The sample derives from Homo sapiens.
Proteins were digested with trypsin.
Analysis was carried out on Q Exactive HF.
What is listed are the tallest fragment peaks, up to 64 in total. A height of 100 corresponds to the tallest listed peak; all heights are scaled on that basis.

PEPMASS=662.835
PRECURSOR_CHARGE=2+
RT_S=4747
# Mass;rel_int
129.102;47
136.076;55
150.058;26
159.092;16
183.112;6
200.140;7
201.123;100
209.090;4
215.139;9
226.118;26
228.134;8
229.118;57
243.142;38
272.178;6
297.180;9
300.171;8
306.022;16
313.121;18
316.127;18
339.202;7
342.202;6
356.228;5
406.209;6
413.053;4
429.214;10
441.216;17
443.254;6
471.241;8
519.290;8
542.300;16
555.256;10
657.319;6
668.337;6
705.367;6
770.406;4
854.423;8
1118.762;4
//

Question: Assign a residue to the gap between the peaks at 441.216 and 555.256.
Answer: The separation is 114.040, consistent with asparagine (N) at residue mass 114.043.

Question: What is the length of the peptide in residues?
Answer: Residue count: 10.

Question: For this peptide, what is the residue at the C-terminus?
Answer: Methionine, written M.

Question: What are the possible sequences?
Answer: {"N(+0.98)LIEWLNKYM": "confident, 98%"}

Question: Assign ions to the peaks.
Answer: 150.058 (y1); 313.121 (y2); 441.216 (y3); 555.256 (y4); 668.337 (y5); 854.423 (y6); 229.118 (b2); 342.202 (b3); 471.241 (b4); 657.319 (b5); 770.406 (b6); 201.123 (a2); 200.140 (internal LN-CO); 228.134 (internal LN); 243.142 (internal NK); 300.171 (internal WL); 316.127 (internal EW); 356.228 (internal LNK); 406.209 (internal NKY); 429.214 (internal IEW); 519.290 (internal LNKY); 542.300 (internal LIEW); 136.076 (imm Y); 159.092 (imm W)

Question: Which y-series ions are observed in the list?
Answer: y1, y2, y3, y4, y5 and y6.

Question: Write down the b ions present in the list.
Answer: b2, b3, b4, b5 and b6.

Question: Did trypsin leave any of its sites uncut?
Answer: Missed cleavages: 1; C-terminal to K8.